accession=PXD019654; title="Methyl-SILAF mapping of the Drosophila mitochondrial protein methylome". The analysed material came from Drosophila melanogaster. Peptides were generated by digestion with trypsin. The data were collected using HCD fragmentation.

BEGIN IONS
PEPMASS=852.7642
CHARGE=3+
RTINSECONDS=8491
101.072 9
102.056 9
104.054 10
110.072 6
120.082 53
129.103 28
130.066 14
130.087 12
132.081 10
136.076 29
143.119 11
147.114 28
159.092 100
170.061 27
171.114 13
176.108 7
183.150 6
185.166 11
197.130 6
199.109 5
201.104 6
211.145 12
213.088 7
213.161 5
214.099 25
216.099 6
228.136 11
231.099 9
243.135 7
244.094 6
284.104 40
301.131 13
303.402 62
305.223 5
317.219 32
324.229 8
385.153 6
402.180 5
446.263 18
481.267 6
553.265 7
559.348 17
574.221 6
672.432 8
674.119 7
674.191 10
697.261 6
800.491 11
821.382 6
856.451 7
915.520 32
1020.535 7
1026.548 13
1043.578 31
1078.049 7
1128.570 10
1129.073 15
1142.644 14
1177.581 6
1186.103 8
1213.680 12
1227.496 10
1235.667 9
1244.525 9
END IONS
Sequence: WNTDNTLFTEVAVQDQLLEGLK and a sodium ion in place of a proton (+21.982 Da), position not fixed by the fragments
P(correct): 90%
Taxon: Drosophila melanogaster
Marked peaks:
  159.09 imm W
  120.08 imm F
  284.10 b2-NH3
  317.22 y3
  915.52 y8
  1043.58 y9
  147.11 y1
  129.10 y1-H2O
  446.26 y4
  559.35 y5
  1129.07 y20^2+ isotope
  1142.64 y10
  301.13 b2
  1026.55 y9-NH3
  171.11 int VA
  130.09 y1-NH3
  1213.68 y11
  143.12 int VA-CO
  228.14 int VQ
  800.49 y7
  1227.50 b10-NH3
  1128.57 y20^2+
  101.07 imm Q
  1244.53 b10
  102.06 imm E
  672.43 y6
  1020.54 y18^2+
  243.14 int LE
  856.45 y15^2+
  1078.05 y19^2+
  244.09 int QD
  216.10 int NT
  385.15 b3-NH3
  402.18 b3